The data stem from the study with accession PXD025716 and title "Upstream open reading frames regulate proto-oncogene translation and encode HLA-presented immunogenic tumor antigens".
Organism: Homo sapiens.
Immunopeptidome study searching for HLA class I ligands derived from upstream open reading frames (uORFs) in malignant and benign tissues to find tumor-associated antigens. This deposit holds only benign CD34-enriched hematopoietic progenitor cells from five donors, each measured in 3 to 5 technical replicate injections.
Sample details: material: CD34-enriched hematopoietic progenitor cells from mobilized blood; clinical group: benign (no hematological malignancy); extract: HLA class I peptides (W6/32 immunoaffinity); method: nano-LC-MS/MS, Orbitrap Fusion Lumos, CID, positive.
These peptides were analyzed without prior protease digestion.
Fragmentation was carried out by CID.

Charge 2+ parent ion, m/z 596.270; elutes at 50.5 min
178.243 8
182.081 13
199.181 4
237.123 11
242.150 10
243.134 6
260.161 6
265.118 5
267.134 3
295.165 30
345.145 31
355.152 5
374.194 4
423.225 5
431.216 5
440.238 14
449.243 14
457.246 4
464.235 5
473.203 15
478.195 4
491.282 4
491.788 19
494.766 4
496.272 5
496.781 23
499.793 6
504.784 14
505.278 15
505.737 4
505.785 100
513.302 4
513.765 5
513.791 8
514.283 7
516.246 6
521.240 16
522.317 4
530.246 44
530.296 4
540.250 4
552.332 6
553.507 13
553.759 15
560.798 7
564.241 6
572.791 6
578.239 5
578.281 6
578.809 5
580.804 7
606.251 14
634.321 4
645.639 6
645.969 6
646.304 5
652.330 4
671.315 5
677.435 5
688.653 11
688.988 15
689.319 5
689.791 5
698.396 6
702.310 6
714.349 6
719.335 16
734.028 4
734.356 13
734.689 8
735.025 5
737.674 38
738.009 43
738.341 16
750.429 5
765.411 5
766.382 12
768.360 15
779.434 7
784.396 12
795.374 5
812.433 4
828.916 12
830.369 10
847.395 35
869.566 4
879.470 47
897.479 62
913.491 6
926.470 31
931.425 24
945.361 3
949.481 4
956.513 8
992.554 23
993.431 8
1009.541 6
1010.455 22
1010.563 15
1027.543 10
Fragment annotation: 182.081 -> y1 +Y, 345.145 -> y2 +Y, 473.203 -> y3 +Q, 714.349 -> y5 +QL, 478.195 -> b4, 606.251 -> b5 +Q, 719.335 -> b6 +L, 847.395 -> b7 +Q, 1010.455 -> b8 +Y, 702.310 -> b6-NH3, 830.369 -> b7-NH3, 993.431 -> b8-NH3
Hits:
#1 YANEQLQYY (prob. 90%)
Calculated mass: 1190.5244 Da | Intensity explained: 15% | Bonds covered: 5 of 8 | Protein match: Unconventional myosin-IXb (MYO9B, Q13459) | Position in protein: 539-547 | Organism: Homo sapiens | Precursor neutral mass: 1190.525 Da